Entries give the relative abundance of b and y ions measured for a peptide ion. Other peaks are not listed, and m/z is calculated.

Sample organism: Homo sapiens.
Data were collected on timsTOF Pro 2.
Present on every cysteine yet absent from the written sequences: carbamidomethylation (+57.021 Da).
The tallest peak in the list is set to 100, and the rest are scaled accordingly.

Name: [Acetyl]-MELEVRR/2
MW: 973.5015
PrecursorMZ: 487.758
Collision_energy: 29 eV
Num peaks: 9
303.101 87 b2
331.220 57 y2
416.185 100 b3
430.288 67 y3
545.228 36 b4
559.331 63 y4
672.415 36 y5
800.397 16 b6
801.458 63 y6

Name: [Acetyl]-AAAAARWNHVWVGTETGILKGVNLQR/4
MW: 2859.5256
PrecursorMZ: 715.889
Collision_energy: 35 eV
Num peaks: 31
303.178 18 y2
327.166 19 b4
398.203 49 b5
407.748 31 y7++
464.290 18 y8++
496.246 100 b9++
530.305 24 y4
545.781 68 b10++
549.343 40 y10++
629.373 66 y5
638.820 31 b11++
664.388 43 y12++
686.394 78 y6
688.355 42 b12++
740.384 25 b7
743.423 41 y14++
814.489 53 y7
854.427 29 b8
885.997 28 y16++
910.945 33 b17++
927.573 12 y8
967.487 46 b18++
991.486 66 b9
1024.029 23 b19++
1040.657 31 y9
1090.554 29 b10
1097.679 21 y10
1198.727 27 y11
1276.633 12 b11
1327.769 9 y12
1485.838 8 y14

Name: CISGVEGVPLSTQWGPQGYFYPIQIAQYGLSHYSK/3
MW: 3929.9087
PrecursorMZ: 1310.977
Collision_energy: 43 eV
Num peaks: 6
517.244 100 b5
621.299 15 y5
646.286 38 b6
734.383 34 y6
1302.140 60 y22++
1565.277 15 y27++

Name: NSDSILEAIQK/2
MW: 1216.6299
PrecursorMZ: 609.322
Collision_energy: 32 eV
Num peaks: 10
275.171 72 y2
388.255 54 y3
404.141 26 b4
459.293 61 y4
588.335 100 y5
701.419 55 y6
814.503 36 y7
901.535 59 y8
1016.562 32 y9
1103.594 36 y10

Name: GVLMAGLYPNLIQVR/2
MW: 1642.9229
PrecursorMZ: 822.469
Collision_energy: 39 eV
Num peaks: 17
270.181 76 b3
401.222 9 b4
402.246 20 y3
472.259 46 b5
515.330 55 y4
529.280 53 b6
628.414 54 y5
642.364 31 b7
742.457 35 y6
805.428 47 b8
839.510 100 y7
902.480 44 b9
1002.573 74 y8
1115.657 53 y9
1172.679 64 y10
1243.716 20 y11
1374.756 10 y12

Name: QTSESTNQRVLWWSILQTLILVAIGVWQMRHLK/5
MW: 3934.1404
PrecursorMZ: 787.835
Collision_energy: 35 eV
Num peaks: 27
397.256 14 y3
446.188 14 b4
516.739 31 b9++
553.357 12 y4
566.273 80 b10++
577.816 58 y9++
634.268 41 b6
634.358 29 y10++
669.877 61 y11++
684.397 54 y5
715.855 55 b12++
719.411 34 y12++
775.953 81 y13++
808.894 41 b13++
832.495 100 y14++
852.410 55 b14++
889.037 27 y15++
908.952 12 b15++
939.561 44 y16++
1003.590 48 y17++
1060.132 60 y18++
1116.674 14 y19++
1131.539 32 b10
1154.625 12 y9
1430.702 25 b12
1437.815 12 y12
1550.899 12 y13

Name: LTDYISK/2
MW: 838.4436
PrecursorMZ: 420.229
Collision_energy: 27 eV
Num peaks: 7
234.145 100 y2
330.166 18 b3
347.229 31 y3
493.229 24 b4
510.292 36 y4
625.319 26 y5
726.367 18 y6

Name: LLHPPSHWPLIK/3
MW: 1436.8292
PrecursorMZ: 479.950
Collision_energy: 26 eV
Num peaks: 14
328.710 100 y5++
364.234 69 b3
391.719 54 b7++
397.240 32 y6++
440.756 65 y7++
470.334 40 y4
484.759 72 b8++
489.282 80 y8++
533.285 100 b9++
537.808 42 y9++
645.372 34 b6
880.504 57 y7
968.510 34 b8
1074.609 17 y9

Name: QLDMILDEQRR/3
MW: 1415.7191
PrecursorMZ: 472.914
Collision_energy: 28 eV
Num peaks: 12
294.664 62 y4++
352.178 30 y5++
408.720 100 y6++
459.279 40 y3
465.262 64 y7++
530.782 58 y8++
588.296 98 y9++
588.321 36 y4
621.811 24 b10++
644.838 70 y10++
703.348 78 y5
816.432 27 y6

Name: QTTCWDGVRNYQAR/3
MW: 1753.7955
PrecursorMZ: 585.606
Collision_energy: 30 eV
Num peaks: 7
482.260 65 y8++
537.278 35 y4
539.773 99 y9++
632.813 100 y10++
712.828 41 y11++
763.352 33 y12++
813.876 38 y13++

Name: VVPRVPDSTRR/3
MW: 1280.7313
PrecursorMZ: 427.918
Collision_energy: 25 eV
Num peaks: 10
260.154 100 y4++
331.220 98 y2
366.193 95 y6++
415.728 47 y7++
432.268 16 y3
519.300 19 y4
542.305 38 y9++
591.839 36 y10++
634.327 69 y5
763.446 77 b7

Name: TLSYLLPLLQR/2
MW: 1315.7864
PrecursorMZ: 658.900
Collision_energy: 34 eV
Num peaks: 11
302.171 100 b3
303.178 38 y2
416.262 9 y3
465.234 10 b4
529.346 52 y4
578.318 34 b5
626.398 85 y5
739.482 64 y6
852.567 25 y7
1015.630 25 y8
1102.662 23 y9

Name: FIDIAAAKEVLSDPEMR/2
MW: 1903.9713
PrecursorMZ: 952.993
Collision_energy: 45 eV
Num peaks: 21
261.160 60 b2
306.159 32 y2
376.187 50 b3
532.255 100 y4
560.308 43 b5
631.345 56 b6
647.282 56 y5
702.382 62 b7
734.314 59 y6
847.398 27 y7
946.466 26 y8
959.520 59 b9
1058.588 24 b10
1075.509 25 y9
1171.672 10 b11
1203.604 23 y10
1274.641 26 y11
1345.678 49 y12
1373.731 35 b13
1416.715 36 y13
1599.826 24 b15